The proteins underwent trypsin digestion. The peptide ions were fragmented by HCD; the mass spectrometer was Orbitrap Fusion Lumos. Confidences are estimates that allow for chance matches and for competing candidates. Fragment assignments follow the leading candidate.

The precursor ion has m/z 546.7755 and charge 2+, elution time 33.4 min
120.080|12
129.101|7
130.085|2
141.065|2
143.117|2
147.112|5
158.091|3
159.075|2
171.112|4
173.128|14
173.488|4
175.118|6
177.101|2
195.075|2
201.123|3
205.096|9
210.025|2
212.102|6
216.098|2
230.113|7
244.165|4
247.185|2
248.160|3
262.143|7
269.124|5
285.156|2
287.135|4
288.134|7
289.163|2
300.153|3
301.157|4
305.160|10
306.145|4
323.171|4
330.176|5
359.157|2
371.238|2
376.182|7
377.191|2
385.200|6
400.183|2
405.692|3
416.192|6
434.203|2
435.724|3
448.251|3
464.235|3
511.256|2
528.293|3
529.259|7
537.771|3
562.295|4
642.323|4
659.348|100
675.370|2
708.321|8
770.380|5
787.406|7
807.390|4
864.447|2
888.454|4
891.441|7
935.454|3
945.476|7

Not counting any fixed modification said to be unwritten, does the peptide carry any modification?
None to report.

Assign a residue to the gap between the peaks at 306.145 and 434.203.
The gap amounts to 128.058; the matching residue is glutamine (Q) at residue mass 128.059.

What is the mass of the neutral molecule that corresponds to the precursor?
By the relation M = (m/z − 1.00728) × 2, M is 1091.536 Da.

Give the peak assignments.
175.118,y1
448.251,y4
562.295,y5
659.348,y6
330.176,y6++
787.406,y7
888.454,y8
945.476,y9
205.096,b2
306.145,b3
434.203,b4
158.091,y1-NH3
642.323,y6-NH3
770.380,y7-NH3
385.200,y7-H2O++
435.724,y8-H2O++
464.235,y9-H2O++
288.134,b3-H2O
416.192,b4-H2O
177.101,a2
537.771,precursor-H2O++
141.065,internal-GT-H2O
159.075,internal-GT
212.102,internal-PN
230.113,internal-TQ
269.124,internal-GTQ-H2O
287.135,internal-GTQ
120.080,imm F

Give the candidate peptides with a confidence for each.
{"FGTQPNSVSR": 0.99}

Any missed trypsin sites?
It has none.